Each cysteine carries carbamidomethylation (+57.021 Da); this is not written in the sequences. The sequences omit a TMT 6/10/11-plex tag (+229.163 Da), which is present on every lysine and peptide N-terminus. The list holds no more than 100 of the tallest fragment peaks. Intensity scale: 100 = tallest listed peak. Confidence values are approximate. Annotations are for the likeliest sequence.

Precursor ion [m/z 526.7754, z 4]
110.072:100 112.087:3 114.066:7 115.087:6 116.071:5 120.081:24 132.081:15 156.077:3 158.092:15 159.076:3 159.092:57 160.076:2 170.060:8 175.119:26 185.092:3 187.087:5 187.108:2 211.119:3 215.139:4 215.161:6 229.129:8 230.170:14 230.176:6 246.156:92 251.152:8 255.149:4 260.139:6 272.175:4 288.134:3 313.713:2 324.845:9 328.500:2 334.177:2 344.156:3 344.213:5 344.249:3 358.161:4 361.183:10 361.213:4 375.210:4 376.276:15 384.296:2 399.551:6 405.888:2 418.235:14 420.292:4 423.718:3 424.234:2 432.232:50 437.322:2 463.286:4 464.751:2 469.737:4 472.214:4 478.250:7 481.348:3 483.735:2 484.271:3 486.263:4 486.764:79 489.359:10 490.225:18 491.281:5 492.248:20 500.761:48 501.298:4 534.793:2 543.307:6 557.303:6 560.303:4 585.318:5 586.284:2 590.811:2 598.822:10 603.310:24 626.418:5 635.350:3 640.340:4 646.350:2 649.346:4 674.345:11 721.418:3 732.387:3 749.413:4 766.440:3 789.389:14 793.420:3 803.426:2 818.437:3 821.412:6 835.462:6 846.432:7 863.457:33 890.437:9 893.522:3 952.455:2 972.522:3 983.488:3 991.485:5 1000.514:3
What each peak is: y1 at 175.119, y2 at 246.156, y3 at 361.183, y4 at 490.225, y5 at 603.310, y6 at 789.389, y7 at 890.437, y8 at 991.485, b2 at 501.298, b2++ at 251.152, b4 at 749.413, b4++ at 375.210, b5 at 863.457, b5++ at 432.232, b6 at 1000.514, b6++ at 500.761, b6+++ at 334.177, b7++ at 557.303, y1-NH3 at 158.092, y2-NH3 at 229.129, y3-NH3 at 344.156, y4-H2O at 472.214, y5-NH3 at 586.284, b2-NH3 at 484.271, b3-NH3 at 585.318, b4-NH3 at 732.387, b5-NH3 at 846.432, b5-NH3++ at 423.718, b6-NH3 at 983.488, b6-NH3++ at 492.248, b8-H2O++ at 598.822, b9-H2O++ at 649.346, a4 at 721.418, a5 at 835.462, a6 at 972.522, int LT at 215.139, int TW-CO at 260.139, int TW at 288.134, int LED at 358.161, imm H at 110.072, imm R-NH3 at 112.087, imm F at 120.081, imm W at 159.092, tag ion at 230.170
Possible peptides:
1. RDTFNHLTTWLEDAR (near certain, 99%)
Theoretical neutral mass: 2103.0700 Da
Intensity explained: 67%
Bond coverage: 12 of 14
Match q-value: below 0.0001
Organism: Homo sapiens
Measured neutral mass: 2103.072 Da

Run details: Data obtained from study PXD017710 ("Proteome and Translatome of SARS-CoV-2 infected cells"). The sample is from Homo sapiens. The sample: run type: fraction series; material: cells; fraction: 7. The enzyme used for digestion was trypsin. MS2 spectra: HCD, acquired on Q Exactive HF.